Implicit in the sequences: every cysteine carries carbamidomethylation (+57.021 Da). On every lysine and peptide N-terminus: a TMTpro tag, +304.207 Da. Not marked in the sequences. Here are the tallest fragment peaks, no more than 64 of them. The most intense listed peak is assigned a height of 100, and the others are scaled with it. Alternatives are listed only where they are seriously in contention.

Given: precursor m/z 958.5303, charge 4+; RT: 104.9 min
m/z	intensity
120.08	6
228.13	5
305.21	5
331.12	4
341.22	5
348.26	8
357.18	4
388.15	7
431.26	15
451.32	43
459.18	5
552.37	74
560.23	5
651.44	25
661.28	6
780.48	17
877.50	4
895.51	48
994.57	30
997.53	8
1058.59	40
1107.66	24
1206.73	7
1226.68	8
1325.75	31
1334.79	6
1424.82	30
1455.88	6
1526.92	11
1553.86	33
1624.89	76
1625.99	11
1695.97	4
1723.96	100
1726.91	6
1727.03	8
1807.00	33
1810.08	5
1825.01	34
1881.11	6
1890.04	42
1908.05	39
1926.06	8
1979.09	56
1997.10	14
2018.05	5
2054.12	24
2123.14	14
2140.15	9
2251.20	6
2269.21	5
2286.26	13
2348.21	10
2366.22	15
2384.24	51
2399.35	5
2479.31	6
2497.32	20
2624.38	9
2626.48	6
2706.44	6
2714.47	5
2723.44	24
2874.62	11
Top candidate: GS(ph)PKPAVVEAVTTAGSQDIQVLVDEVTK
Match probability: 0.99
Elemental formula: C147[13C]21H284N35[15N]6O56P; Cleavages seen: 22 of 27; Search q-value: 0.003; Protein match: Methionine--tRNA ligase, cytoplasmic (Mars1, D3Z941); Protein positions: 826-853; Protein's organism: Rattus norvegicus; Observed mass: 3830.092 Da; Residues the ladder does not order: G1-K4, P5-A6, S16-Q17
Fragment matches: 228.13 [int. QV]; 305.21 [tag ion]; 331.12 [int. SQD]; 341.22 [int. IQV]; 357.18 [int. QDI]; 388.15 [int. GSQD]; 431.26 [b2-H3PO4]; 451.32 [y1]; 552.37 [y2]; 651.44 [y3]; 780.48 [y4]; 877.50 [y5-H2O]; 895.51 [y5]; 994.57 [y6]; 1058.59 [b4]; 1107.66 [y7]; 1206.73 [y8]; 1226.68 [b6]; 1325.75 [b7]; 1334.79 [y9]; 1424.82 [b8]; 1455.88 [b9-H3PO4]; 1526.92 [b10-H3PO4]; 1553.86 [b9]; 1624.89 [b10]; 1625.99 [b11-H3PO4]; 1695.97 [a11]; 1723.96 [b11]; 1727.03 [b12-H3PO4]; 1807.00 [b12-H2O]; 1825.01 [b12]; 1908.05 [b13-H2O]; 1926.06 [b13]; 1979.09 [b14-H2O]; 1997.10 [b14]; 2054.12 [b15]; 2123.14 [b16-H2O]; 2251.20 [b17-H2O]; 2269.21 [b17]; 2286.26 [b18-H3PO4]; 2366.22 [b18-H2O]; 2384.24 [b18]; 2399.35 [b19-H3PO4]; 2479.31 [b19-H2O]; 2497.32 [b19]; 2626.48 [b21-H3PO4]; 2706.44 [b21-H2O]

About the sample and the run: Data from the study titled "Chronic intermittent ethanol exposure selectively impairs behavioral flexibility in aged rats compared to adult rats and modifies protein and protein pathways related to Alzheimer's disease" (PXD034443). Species sampled: Rattus norvegicus. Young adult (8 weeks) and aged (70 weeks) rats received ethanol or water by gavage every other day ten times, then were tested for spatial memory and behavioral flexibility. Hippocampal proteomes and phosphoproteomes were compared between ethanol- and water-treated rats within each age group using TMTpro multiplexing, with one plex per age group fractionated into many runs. Recorded for this sample: material: hippocampus; time: aged (70 weeks old at start); tmt mix: ethanol gavage and water gavage rats; fraction: 23. The protease used was trypsin. MS used: Q Exactive HF.